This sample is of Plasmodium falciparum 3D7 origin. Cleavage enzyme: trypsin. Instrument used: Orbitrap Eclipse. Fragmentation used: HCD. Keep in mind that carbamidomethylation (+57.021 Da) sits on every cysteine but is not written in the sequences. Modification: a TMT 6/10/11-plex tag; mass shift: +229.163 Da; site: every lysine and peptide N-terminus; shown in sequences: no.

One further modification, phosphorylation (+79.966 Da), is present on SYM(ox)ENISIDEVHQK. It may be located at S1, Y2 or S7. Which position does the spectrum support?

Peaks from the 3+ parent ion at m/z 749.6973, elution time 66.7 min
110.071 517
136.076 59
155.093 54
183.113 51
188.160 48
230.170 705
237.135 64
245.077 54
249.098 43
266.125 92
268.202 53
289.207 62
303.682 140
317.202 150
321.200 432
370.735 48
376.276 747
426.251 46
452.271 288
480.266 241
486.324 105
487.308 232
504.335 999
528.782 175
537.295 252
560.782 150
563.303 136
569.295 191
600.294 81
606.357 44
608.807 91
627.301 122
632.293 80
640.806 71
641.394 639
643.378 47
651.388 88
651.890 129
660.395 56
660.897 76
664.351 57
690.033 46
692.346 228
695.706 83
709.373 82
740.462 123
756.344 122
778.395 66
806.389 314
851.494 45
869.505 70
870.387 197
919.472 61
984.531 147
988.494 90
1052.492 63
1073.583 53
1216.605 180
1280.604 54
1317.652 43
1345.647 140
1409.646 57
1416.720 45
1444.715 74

When tested against b2+ at 480.266, b4+ at 756.344 and b5+ at 870.387, the placement at S7 holds and the placement at Y2 does not. b1+ at 317.202, b2+ at 480.266 and b5+ at 870.387 can be explained by S7 but not by S1. The modification is on S7: SYM(ox)ENIS(ph)IDEVHQK.

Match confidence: very high
Interpreted peaks:
immonium H 110.071
immonium Y 136.076
whole tag 230.170
int(VH) 237.135
int(DE) 245.077
int(HQ) 266.125
a1+ 289.207
b1+ 317.202
y3++ 321.200
y4++ 370.735
y1+ 376.276
y5-H2O++ 426.251
a2+ 452.271
b2+ 480.266
y2-H2O+ 486.324
y2-NH3+ 487.308
y2+ 504.335
b3-CH4SO+ 563.303
b3+ 627.301
y3+ 641.394
b4-CH4SO+ 692.346
y4+ 740.462
b4+ 756.344
b5-CH4SO+ 806.389
y5-H2O+ 851.494
y5+ 869.505
b5+ 870.387
b6-CH4SO+ 919.472
y6+ 984.531
b7-H3PO4+ 1052.492
b9-H3PO4+ 1280.604
b10-H3PO4+ 1409.646